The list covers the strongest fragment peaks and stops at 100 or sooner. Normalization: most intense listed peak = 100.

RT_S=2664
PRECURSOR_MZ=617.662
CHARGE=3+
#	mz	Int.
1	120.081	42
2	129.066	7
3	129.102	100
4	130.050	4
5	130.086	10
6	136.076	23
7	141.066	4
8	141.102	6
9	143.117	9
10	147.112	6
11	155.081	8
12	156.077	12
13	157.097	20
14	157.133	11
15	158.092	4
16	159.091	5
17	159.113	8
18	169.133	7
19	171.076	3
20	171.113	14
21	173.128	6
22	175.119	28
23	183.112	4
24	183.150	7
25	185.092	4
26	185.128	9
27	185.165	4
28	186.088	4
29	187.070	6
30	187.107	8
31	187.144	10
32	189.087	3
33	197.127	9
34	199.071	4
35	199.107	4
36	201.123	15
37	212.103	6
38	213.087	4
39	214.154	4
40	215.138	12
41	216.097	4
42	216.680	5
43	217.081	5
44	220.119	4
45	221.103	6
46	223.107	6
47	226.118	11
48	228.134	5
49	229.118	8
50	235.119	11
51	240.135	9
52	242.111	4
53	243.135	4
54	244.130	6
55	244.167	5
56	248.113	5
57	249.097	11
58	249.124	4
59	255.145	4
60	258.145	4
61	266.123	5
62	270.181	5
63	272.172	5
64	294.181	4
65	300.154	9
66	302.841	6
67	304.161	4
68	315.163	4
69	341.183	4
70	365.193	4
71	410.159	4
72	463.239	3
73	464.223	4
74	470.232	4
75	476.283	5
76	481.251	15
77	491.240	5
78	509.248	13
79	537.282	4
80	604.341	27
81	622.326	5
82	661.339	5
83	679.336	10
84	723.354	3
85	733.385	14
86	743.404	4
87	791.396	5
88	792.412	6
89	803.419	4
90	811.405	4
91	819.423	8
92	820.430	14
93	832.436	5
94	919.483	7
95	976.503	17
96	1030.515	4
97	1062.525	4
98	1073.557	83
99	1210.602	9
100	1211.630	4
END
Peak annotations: y1 (175.119) | y4 (476.283) | y6 (604.341) | y7 (733.385) | y9 (919.483) | y10 (976.503) | y11 (1073.557) | y11 2+ (537.282) | y12 (1210.602) | y16 2+ (791.396) | b2 (157.097) | b3 (270.181) | y1-NH3 (158.092) | b16-NH3 2+ (723.354) | a2 (129.102) | internal GAS (216.097) | internal GSV-H2O (226.118) | internal LGS-H2O (240.135) | internal PGS (242.111) | internal GSV (244.130) | internal LGS (258.145) | internal PGSV (341.183) | internal VQH (365.193)
Candidates:
  GVLGSVQHPGSVEGASTLR - 99%
PTMs: none
Chemical formula: C78H131N25O27
Matched intensity: 41%
Bonds covered: 10 of 18
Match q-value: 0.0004
Precursor neutral mass: 1849.964 Da
Peptide ends: one end was not made by the enzyme

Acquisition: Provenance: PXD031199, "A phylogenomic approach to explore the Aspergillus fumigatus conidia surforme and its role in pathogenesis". The sample: material: conidial surface peptides (trypsin shaving); medium: potato dextrose agar. Enzymatic digestion was performed using trypsin. Spectrometer: Q Exactive HF.